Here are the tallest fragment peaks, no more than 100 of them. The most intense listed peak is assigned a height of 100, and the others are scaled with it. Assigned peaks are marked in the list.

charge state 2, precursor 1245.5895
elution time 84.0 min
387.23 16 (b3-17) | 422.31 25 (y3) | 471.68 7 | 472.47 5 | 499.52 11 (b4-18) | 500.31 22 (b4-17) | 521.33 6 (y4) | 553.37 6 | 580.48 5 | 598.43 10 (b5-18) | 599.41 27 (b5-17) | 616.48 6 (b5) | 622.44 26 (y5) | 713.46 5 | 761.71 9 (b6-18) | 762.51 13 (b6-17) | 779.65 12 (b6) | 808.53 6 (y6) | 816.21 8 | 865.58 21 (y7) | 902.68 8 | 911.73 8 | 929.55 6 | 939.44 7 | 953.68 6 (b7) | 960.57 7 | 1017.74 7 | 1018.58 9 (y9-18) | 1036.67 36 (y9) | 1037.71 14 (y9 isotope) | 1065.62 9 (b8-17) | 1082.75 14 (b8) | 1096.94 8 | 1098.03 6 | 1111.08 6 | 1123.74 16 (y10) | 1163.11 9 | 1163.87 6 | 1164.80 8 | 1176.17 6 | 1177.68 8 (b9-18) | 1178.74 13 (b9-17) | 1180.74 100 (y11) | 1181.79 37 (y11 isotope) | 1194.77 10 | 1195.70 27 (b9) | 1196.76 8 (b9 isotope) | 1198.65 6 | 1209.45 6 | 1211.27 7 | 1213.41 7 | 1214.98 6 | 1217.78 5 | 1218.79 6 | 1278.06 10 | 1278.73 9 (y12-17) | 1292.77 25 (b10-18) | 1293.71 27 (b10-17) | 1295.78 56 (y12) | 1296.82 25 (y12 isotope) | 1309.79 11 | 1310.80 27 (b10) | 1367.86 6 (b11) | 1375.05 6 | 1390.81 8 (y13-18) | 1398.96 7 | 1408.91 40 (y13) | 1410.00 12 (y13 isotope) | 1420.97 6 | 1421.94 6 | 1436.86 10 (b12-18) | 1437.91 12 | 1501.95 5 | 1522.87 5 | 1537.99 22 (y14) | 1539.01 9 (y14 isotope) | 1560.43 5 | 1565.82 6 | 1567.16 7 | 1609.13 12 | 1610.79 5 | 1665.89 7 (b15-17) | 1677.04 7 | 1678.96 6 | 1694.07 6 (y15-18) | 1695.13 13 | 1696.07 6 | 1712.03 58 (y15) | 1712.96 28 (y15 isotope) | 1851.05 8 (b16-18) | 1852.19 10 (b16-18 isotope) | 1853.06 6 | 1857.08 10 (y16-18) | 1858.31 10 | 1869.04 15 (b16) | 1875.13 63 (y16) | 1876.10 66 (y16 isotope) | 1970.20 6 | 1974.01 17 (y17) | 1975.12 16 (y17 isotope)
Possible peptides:
#1 QQFLVYC(+71.04)EIDGSGNGWTVFQK (prob. 0.90)
Modifications: propionamide on C7
Chemical formula: C113H164N28O34S
Error: -1.6 ppm
Intensity explained: 76%
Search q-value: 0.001
Stretches of unproven order: Q1-L4, G13-N14, F19-K21

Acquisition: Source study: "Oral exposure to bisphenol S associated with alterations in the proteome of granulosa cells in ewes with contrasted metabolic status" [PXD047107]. Organism(s): Ovis aries. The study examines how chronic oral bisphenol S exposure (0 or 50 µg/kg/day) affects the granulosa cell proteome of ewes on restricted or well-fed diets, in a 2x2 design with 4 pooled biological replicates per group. Sample conditions: strain: Ile-de-France; material: granulosa cells from preovulatory follicles; fraction: gel band 1. Peptides were generated by digestion with trypsin. What were the spectra measured on? LTQ Orbitrap Velos. Fragment masses are of low resolution, good to about 0.5 m/z.